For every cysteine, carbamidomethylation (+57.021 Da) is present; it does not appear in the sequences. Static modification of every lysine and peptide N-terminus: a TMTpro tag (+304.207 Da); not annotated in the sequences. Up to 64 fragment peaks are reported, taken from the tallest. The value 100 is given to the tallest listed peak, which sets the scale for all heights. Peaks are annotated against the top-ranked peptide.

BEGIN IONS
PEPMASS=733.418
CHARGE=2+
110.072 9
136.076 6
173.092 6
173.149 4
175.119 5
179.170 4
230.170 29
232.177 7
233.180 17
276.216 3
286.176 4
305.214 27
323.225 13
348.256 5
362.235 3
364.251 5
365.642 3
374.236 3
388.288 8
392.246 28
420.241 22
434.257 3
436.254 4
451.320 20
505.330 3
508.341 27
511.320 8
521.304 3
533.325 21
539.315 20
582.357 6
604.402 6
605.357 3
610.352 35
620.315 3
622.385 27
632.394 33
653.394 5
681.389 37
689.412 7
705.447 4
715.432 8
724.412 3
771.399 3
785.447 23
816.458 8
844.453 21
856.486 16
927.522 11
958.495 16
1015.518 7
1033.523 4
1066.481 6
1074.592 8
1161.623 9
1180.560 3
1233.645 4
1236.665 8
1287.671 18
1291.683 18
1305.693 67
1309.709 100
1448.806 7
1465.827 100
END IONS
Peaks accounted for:
- 136.076: immonium Y
- 305.214: whole tag
- 364.251: a(1)
- 392.246: b(1)
- 451.320: y(1)
- 508.341: y(2)
- 511.320: a(2)
- 521.304: b(2)-H2O
- 539.315: b(2)
- 582.357: a(3)
- 605.357: y(3)-NH3
- 610.352: b(3)
- 622.385: y(3)
- 653.394: a(4)
- 681.389: b(4)
- 724.412: p-H2O++
- 785.447: y(4)
- 816.458: a(5)
- 844.453: b(5)
- 856.486: y(5)
- 927.522: y(6)
- 958.495: b(6)
- 1015.518: b(7)
- 1074.592: y(7)
- 1465.827: p
Candidate: SFAAYNGK
Posterior probability: 99%
Not ruled out: none in contention
Modified residues: only the fixed ones | Elemental formula: C55[13C]14H106N12[15N]4O18 | Theoretical neutral mass: 1464.8222 Da | Backbone bonds with an ion: 7 of 7 | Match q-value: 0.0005 | From protein: Tetraspanin (LOC103059498, A0A9F2QWW7) | Residues the ladder does not order: none

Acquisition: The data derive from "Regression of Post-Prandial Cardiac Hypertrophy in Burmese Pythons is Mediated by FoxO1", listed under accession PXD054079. Source organism: Python bivittatus. The sample: material: heart ventricle tissue; mixed: pooled feeding timepoints (TMT multiplex). The proteins were cleaved with trypsin. Which instrument? Q Exactive HF-X. Fragment peaks have been charge-reduced to 1+ wherever their charge could be determined.